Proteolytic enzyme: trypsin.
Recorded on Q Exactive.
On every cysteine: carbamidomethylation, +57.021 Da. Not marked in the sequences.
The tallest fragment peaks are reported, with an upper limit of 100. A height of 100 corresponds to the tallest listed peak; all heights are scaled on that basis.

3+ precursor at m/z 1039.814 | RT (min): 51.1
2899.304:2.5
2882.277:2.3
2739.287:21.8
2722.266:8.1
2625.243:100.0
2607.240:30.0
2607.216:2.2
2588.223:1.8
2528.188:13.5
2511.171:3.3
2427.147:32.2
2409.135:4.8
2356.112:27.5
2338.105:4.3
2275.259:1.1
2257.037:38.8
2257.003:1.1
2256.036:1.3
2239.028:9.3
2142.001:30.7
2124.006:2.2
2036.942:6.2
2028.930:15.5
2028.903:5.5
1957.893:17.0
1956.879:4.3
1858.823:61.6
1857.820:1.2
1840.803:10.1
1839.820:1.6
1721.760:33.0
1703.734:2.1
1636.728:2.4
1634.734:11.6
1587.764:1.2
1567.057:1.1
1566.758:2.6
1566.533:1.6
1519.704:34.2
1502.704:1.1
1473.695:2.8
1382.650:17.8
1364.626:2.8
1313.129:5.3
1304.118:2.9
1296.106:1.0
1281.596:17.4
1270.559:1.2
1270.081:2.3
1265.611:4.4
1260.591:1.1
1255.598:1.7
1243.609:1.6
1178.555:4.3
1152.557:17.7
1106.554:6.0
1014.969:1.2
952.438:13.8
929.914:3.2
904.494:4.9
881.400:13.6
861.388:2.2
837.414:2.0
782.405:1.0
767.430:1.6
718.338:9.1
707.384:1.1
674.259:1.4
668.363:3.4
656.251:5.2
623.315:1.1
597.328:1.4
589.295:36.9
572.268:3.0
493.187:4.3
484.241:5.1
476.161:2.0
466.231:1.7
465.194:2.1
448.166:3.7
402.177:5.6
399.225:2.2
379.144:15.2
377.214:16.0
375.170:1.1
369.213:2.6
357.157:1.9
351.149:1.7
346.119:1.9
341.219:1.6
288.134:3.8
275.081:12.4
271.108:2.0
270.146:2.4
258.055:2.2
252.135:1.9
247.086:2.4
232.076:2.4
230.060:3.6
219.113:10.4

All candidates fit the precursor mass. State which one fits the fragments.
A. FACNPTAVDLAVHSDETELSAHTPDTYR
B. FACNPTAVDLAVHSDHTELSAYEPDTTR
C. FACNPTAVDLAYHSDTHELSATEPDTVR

Candidate B. Per candidate, the matched b and y ions number 22 for A, 30 for B and 17 for C.

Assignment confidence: 99%
Peak labels: b2 219.11 | internal AC 232.08 | internal CN-CO 247.09 | internal PTA-H2O 252.14 | internal PTA 270.15 | internal CN 275.08 | internal ACN 346.12 | a3 351.15 | internal PTAV 369.21 | y3 377.21 | b3 379.14 | internal AVDL 399.23 | a4 465.19 | b4-NH3 476.16 | internal PTAVD 484.24 | b4 493.19 | y5-NH3 572.27 | y5 589.30 | internal PTAVDL 597.33 | b6-NH3 674.26 | y6 718.34 | b8 861.39 | y7 881.40 | y16++ 929.91 | y8 952.44 | y18++ 1014.97 | y10 1152.56 | y21++ 1178.56 | y23-H2O++ 1255.60 | y11 1281.60 | y24-H2O++ 1304.12 | y24++ 1313.13 | y12-H2O 1364.63 | y12 1382.65 | y13 1519.70 | y14 1634.73 | y15 1721.76 | y16-H2O 1840.80 | y16 1858.82 | y17 1957.89 | y18 2028.93 | y19-H2O 2124.01 | y19 2142.00 | y20-H2O 2239.03 | y20 2257.04 | y21-H2O 2338.11 | y21 2356.11 | y22-H2O 2409.14 | y22 2427.15 | y23 2528.19 | y24-H2O 2607.24 | y24 2625.24 | y25-NH3 2722.27 | y25 2739.29 | y26-NH3 2882.28 | y26 2899.30